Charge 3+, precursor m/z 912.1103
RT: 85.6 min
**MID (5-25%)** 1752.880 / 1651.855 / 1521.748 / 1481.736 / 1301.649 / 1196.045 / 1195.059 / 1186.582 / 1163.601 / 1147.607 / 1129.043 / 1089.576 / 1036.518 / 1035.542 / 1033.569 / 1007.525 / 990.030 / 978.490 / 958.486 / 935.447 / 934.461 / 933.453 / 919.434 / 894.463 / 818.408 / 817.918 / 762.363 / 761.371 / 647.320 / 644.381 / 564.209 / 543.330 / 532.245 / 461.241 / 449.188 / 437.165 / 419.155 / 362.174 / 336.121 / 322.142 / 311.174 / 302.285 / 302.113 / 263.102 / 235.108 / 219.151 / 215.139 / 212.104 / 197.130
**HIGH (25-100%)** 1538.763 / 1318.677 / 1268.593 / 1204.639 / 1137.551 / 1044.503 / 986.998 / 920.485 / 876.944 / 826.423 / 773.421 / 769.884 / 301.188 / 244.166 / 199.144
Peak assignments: y(2) +PK at 244.166; y(3) +G at 301.188; y(5) +NK at 543.330; y(6) +T at 644.381; y(7) +E at 773.421; y(8) +F at 920.485; y(9) +L at 1033.569; y(10) +N at 1147.607; y(11) +G at 1204.639; y(12) +N at 1318.677; y(13) +Y at 1481.736; y(14) +G at 1538.763; y(14)++ at 769.884; y(15) +I at 1651.855; y(15)++ at 826.423; y(16) +T at 1752.880; y(16)++ at 876.944; y(17)++ +Y at 958.486; y(18)++ +G at 986.998; y(19)++ +D at 1044.503; y(20)++ +W at 1137.551; y(21)++ +D at 1195.059; y(22)++ +F at 1268.593; b(2) +VV at 199.144; b(4) +FD at 461.241; b(5) +W at 647.320; y(12)-NH3 at 1301.649; y(14)-NH3 at 1521.748; y(14)-NH3++ at 761.371; y(15)-NH3++ at 817.918; y(18)-NH3++ at 978.490; y(20)-NH3++ at 1129.043; internal TI-H2O at 197.130; internal TI at 215.139; internal FD-CO at 235.108; internal FD at 263.102; internal DW at 302.113; internal GYT at 322.142; internal DGY at 336.121; internal VFD at 362.174; internal DGYT at 437.165; internal FDWD at 564.209
Top hit: VVFDWDGYTIGYNGNLFETNKGPK
ID confidence: 99%
Cleavages seen: 20 of 23
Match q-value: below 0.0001
From protein: peptidylprolyl isomerase (Esi_0176_0065, D8LGT5)
Location: 155-178
Precursor neutral mass: 2733.309 Da

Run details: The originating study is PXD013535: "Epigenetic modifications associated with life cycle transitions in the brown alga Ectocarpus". The sample derives from Ectocarpus siliculosus. Sample details: strain: Ec32; material: histones from isolated nuclei; extract: acid-extracted histones, SDS-PAGE gel band, protease digest. Protease: trypsin. Acquired on Q Exactive HF-X with HCD.